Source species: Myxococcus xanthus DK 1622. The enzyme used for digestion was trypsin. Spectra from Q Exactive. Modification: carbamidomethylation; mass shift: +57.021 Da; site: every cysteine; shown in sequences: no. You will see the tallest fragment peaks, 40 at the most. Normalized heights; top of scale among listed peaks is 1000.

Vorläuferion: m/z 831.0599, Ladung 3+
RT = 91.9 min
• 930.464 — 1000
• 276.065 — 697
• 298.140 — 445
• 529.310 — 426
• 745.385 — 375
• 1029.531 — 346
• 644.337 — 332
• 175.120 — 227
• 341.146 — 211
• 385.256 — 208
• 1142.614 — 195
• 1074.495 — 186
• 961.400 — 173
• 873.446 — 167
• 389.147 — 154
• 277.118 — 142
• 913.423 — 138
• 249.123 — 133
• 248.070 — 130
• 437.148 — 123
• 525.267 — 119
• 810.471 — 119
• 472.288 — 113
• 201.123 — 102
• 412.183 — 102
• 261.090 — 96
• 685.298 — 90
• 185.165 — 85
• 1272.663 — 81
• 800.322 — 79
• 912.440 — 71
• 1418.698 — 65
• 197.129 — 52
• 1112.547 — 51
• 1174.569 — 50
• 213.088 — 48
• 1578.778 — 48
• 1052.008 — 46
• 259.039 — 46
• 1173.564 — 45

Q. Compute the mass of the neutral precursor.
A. From (m/z − 1.00728) × 3 we get 2490.158 Da.

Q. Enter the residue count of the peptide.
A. Its length is 23 residues.

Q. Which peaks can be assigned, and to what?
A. y1 +R 175.12 | y3 +PL 385.26 | y4 +S 472.29 | y5 +G 529.31 | y6 +D 644.34 | y7 +T 745.39 | y8 +Q 873.45 | y9 +G 930.46 | y10 +V 1029.53 | y11 +L 1142.61 | y14 +CFE 1578.78 | y20^2 1052.01 | b2 +DC 276.07 | b3 +L 389.15 | b8 800.32 | b9 +L 913.42 | y9-H2O 912.44 | a2 248.07 | int(FE-CO) 249.12 | int(FE) 277.12 | int(PAGD) 341.15 | int(PAGDA) 412.18 | int(CFE) 437.15 | int(PAGDAL) 525.27

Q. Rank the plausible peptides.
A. DCLPAGDALCFELVGQTDGSPLR (high)

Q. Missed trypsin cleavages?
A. No site was missed.

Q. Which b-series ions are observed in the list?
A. b2, b3, b8 and b9.